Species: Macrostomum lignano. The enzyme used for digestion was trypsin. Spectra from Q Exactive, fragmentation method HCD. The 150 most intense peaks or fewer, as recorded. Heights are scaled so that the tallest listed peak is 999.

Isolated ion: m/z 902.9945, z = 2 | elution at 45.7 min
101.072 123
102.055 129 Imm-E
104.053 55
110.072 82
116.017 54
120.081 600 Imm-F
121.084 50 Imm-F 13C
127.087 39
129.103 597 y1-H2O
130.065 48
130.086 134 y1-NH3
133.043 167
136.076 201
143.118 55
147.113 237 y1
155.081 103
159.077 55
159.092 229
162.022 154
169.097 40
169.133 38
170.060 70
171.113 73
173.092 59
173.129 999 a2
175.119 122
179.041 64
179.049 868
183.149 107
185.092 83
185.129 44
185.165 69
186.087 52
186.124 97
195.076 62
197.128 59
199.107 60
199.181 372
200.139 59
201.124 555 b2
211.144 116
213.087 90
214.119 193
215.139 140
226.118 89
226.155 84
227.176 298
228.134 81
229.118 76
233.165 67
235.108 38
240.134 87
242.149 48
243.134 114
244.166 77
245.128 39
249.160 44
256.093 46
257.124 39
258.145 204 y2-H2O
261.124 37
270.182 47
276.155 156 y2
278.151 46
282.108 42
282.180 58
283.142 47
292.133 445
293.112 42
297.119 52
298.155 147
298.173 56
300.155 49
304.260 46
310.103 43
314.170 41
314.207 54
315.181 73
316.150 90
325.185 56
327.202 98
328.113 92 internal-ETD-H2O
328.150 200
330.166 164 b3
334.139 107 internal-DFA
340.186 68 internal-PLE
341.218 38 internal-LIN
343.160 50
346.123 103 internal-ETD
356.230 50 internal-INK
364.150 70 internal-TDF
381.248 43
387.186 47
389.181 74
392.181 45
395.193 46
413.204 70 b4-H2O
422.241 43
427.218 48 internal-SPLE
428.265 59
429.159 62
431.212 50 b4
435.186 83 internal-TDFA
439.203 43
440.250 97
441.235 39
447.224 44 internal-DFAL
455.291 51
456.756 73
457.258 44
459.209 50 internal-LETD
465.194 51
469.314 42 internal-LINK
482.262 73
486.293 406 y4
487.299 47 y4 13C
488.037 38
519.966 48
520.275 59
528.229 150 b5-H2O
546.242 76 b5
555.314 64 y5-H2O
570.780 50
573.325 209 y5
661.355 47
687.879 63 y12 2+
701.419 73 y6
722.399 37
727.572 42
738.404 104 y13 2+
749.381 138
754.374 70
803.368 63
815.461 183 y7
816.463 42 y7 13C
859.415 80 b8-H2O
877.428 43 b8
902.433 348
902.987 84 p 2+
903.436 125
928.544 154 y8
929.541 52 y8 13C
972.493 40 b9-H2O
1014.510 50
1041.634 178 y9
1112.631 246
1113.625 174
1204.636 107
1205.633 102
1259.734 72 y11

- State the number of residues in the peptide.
  16 residues in total.

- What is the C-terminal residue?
  Lysine, written K.

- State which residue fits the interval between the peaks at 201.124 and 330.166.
  The match is glutamate (E): gap 129.042, residue mass 129.043.

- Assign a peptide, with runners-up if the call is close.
  #1 SLETDFALINKSPLEK | highly likely

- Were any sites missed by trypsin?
  1 (after K11).

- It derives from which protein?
  Glycine cleavage system H protein (A0A1I8H0W8), residues 124 to 139.

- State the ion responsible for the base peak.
  The peak at m/z 173.129 is assigned to a2, which represents the first 2 residues (SL), charge 1+, minus CO.

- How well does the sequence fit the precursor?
  The mass error is +7.0 ppm, as the calculated m/z is 902.9882.